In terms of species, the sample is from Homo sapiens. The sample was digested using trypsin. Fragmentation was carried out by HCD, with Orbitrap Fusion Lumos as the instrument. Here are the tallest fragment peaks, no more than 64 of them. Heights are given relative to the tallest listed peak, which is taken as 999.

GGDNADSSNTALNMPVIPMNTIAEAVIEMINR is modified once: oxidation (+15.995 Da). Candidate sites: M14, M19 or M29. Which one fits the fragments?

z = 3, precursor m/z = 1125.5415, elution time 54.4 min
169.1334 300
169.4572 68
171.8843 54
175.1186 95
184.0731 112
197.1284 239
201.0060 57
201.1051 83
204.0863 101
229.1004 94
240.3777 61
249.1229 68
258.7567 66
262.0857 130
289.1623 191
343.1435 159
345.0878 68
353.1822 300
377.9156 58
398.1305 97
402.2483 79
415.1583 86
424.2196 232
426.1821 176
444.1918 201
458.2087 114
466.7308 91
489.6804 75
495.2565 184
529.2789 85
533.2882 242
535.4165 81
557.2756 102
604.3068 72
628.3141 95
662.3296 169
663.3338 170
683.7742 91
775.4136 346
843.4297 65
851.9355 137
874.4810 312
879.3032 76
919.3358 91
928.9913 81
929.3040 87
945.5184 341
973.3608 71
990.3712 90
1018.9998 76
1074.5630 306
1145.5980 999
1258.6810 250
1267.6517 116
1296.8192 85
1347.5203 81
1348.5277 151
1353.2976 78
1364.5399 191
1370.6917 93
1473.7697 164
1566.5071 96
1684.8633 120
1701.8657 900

It sits on M14: GGDNADSSNTALNM[+15.9949]PVIPMNTIAEAVIEMINR. Modification at M14 explains b14 at 1364.5399 and y15 at 1701.8657; modification at M19 does not. y6 at 775.4136, y10 at 1145.5980 and y15 at 1701.8657 can be matched with the modification on M14, but not with it on M29.

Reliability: 99%
Assignments: y1 = 175.1186 | y2 = 289.1623 | y3 = 402.2483 | y4 = 533.2882 | y5 = 662.3296 | y6 = 775.4136 | y7 = 874.4810 | y8 = 945.5184 | y9 = 1074.5630 | y10 = 1145.5980 | y11 = 1258.6810 | y13 = 1473.7697 | y15 = 1701.8657 | b5 = 415.1583 | b10 = 919.3358 | b11 = 990.3712 | b14 = 1364.5399 | y25-18^2 = 1370.6917 | b5-17 = 398.1305 | b14-17 = 1347.5203 | int(PV-28) = 169.1334 | int(PV) = 197.1284 | int(PM-28) = 201.1051 | int(PM) = 229.1004 | int(NM[+15.9949]) = 262.0857 | int(PMN) = 343.1435 | int(PMNT) = 444.1918 | int(NM[+15.9949]PV) = 458.2087 | int(PMNTI) = 557.2756 | int(PMNTIA) = 628.3141